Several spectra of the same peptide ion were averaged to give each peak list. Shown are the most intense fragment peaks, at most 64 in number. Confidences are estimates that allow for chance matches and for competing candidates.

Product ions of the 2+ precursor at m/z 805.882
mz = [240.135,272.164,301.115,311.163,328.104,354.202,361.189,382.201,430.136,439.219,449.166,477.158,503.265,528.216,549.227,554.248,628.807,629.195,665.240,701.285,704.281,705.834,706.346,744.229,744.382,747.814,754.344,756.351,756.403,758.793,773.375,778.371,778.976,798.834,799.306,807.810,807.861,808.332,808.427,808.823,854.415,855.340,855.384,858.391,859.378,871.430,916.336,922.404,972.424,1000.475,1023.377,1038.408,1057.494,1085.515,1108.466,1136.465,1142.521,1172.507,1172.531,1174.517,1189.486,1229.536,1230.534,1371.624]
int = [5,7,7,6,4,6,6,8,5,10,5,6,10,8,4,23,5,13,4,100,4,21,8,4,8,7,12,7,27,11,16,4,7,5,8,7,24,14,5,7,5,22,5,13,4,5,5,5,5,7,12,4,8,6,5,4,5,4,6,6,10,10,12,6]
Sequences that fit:
1) PAAAAGDGEDPGVAAWR, probability 99%
Mods: none | Chemical formula: C69H103N21O24 | Calculated monoisotopic mass: 1609.7485 Da | Backbone bonds with an ion: 10 of 16
Assigned peaks:
mz,ion
240.135,b3
301.115,internal AGDG
311.163,b4
354.202,a5
361.189,y2
382.201,b5
439.219,b6
503.265,y4
554.248,b7
756.403,y7
854.415,y8-NH3
855.340,b10
871.430,y8
1000.475,y9
1057.494,y10
1108.466,b13
1172.531,y11
1229.536,y12
1230.534,y12 isotope
1371.624,y14

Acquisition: Sample origin: Zea mays. Fragmentation mode: CID.